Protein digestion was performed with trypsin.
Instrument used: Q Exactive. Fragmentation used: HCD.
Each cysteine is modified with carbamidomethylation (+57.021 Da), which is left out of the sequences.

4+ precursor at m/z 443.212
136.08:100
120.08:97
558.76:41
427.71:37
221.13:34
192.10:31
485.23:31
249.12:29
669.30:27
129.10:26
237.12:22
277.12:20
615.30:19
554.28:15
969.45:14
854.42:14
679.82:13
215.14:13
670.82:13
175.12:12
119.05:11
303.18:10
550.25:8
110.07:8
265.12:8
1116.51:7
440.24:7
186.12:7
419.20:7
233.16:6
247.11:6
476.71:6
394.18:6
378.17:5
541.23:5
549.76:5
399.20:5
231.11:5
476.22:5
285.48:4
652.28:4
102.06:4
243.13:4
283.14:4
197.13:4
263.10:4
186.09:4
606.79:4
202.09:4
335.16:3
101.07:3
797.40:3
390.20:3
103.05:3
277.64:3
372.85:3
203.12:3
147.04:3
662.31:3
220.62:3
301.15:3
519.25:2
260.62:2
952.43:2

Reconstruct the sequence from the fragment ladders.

A precursor at m/z 443.212 with charge 4+ means a neutral mass of 1768.819 Da.

Here is the y series, read from the C-terminus and starting from water plus a proton (19.018):
y1 175.12: +156.10 = R
y2 303.18: +128.06 = Q
y3 440.24: +137.06 = H
y4 554.28: +114.04 = N
y5 669.30: +115.02 = D
y6 797.40: +128.10 = K
y7 854.42: +57.02 = G
y8 969.45: +115.03 = D
y9 1116.51: +147.06 = F
From the final y ion to the whole peptide (MH+): 653.32 = residues not identified by this step

The b ions, taken from the N-terminus, build up from a proton (1.007):
b2 265.12: +264.11 = maybe T + Y; order not shown
b4 541.23: +276.11 = maybe E + F; order not shown

Between the cleavages of b 541.23 and y 1116.51, by the precursor mass: 113.09 = L/I

Putting the steps together: {264.11}{276.11}LFDGKDNHQR. This is not a full sequence. Leu and Ile weigh the same, so both are written L.

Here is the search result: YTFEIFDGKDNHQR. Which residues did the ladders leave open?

264.11 Da is YT, whose residues add up to 264.111.
276.11 Da is FE, whose residues add up to 276.111.
Calculated mass 1768.817 Da; observed 1768.819 Da.

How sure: very strong
What each peak is:
ion	m/z
imm(Q)	101.07
imm(E)	102.06
imm(H)	110.07
imm(F)	120.08
imm(Y)	136.08
y1	175.12
internal-GK	186.12
internal-EI-CO	215.14
y3 2+	220.62
internal-TF-CO	221.13
internal-TF-H2O	231.11
a2	237.12
internal-EI	243.13
b2-H2O	247.11
internal-TF	249.12
internal-FD	263.10
b2	265.12
internal-FE	277.12
y4 2+	277.64
y7 3+	285.48
internal-DGK	301.15
y2	303.18
y5 2+	335.16
y9 3+	372.85
internal-TFE	378.17
y6-H2O 2+	390.20
b3-H2O	394.18
y6 2+	399.20
y7-NH3 2+	419.20
y7 2+	427.71
y3	440.24
y8-H2O 2+	476.22
y8-NH3 2+	476.71
y8 2+	485.23
b4	541.23
y9-H2O 2+	549.76
y9-NH3 2+	550.25
y4	554.28
y9 2+	558.76
y10-NH3 2+	606.79
y10 2+	615.30
y5-NH3	652.28
y5	669.30
y11-H2O 2+	670.82
y11 2+	679.82
y6	797.40
y7	854.42
y8-NH3	952.43
y8	969.45
y9	1116.51